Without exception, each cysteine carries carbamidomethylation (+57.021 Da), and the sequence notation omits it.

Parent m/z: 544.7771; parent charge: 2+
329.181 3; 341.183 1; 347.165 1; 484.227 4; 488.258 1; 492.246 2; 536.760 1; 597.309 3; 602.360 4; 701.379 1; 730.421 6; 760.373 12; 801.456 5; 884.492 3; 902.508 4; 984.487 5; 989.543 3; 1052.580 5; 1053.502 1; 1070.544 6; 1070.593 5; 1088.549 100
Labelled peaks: y3 347.165, y4 484.227, y5 597.309, y6 760.373, b2 329.181, b3 492.246, precursor 1088.549
Possible sequences:
- NK(hib)YLHGDR (tentative, 40%)
- anything else (tentative, 60%)

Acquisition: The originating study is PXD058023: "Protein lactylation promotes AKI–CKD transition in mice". Origin (species): Mus musculus. Sample conditions: material: kidney. The digesting enzyme was trypsin. Instrument used: timsTOF Pro. Multiply charged fragments may be listed at their singly charged m/z, since the data were charge-deconvoluted.